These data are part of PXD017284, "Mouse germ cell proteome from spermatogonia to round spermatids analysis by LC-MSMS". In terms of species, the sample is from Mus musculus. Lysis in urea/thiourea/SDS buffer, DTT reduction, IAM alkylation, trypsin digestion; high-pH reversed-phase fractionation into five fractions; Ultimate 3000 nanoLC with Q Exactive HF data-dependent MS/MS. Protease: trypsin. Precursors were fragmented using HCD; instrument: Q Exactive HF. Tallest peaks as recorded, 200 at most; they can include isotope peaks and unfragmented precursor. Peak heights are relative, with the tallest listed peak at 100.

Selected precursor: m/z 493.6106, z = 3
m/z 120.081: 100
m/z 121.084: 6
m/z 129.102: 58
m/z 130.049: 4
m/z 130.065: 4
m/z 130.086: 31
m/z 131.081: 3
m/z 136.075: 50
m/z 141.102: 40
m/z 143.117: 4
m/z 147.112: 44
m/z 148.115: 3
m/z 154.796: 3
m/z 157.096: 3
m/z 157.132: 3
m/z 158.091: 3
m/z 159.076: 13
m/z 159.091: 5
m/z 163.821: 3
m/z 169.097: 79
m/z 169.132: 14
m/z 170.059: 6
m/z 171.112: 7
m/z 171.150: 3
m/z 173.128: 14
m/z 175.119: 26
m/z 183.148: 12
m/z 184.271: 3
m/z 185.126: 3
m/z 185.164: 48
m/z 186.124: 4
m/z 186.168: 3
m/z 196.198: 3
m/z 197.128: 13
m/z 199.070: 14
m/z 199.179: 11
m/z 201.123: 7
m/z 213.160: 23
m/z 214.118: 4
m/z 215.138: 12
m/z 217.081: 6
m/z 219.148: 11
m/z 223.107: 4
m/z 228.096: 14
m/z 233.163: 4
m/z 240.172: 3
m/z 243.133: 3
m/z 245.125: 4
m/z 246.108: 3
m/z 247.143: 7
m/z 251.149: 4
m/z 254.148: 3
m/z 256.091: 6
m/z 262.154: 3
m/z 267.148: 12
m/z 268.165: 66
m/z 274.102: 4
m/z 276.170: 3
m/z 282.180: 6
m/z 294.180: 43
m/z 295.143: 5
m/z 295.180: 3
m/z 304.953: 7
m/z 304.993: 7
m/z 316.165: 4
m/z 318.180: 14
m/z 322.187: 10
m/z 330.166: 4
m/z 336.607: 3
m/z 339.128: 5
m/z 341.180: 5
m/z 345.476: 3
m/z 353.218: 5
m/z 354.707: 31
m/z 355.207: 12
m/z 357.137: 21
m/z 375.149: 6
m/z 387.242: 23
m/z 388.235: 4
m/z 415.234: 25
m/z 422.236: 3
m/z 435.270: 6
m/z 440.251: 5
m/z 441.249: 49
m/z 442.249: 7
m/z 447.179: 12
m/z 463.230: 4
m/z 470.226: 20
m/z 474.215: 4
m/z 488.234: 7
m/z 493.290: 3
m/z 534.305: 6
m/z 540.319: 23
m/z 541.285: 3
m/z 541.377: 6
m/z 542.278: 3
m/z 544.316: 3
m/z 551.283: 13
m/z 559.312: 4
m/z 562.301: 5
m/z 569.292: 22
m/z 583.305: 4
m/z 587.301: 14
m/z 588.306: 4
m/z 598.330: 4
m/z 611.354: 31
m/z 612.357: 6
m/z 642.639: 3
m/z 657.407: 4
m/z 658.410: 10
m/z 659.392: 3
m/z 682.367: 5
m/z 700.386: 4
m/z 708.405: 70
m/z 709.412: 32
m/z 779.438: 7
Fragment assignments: y1 = 147.112, y2 = 294.180, y3 = 441.249, y4 = 540.319, y5 = 611.354, y6 = 708.405, y6^2+ = 354.707, y7 = 779.438, b2 = 213.160, b6 = 587.301, b7 = 700.386, y1-18 = 129.102, y1-17 = 130.086, y2-18 = 276.170, b4-18 = 353.218, b5-18 = 440.251, b6-18 = 569.292, a2 = 185.164, internal TGS-18 = 228.096, internal TGS = 246.108, internal GSE-18 = 256.091, internal PAV = 268.165, internal GSE = 274.102, internal LAP = 282.180, internal AVF = 318.180, internal SEL = 330.166, internal TGSE = 375.149, internal PAVF = 415.234, internal PAVFF = 562.301, imm. F = 120.081, imm. F isotope = 121.084, y1 isotope = 148.115, a2 isotope = 186.168, y6^2+ isotope = 355.207, y3 isotope = 442.249, b6 isotope = 588.306, y5 isotope = 612.357, y6 isotope = 709.412
Suggested sequence: VLTGSELAPAVFFK
Reliability: confident, 99%
Modifications: none
Calculated mass: 1477.8181 Da
Share of listed intensity explained: 56%
Backbone bonds with an ion: 9 of 13
Protein match: Scm polycomb group protein like 2 (Scml2, B1AVB3)
Residues: 125-138
Organism: Mus musculus
Neutral mass: 1477.810 Da
Stretches of unproven order: V1-L2, T3-E6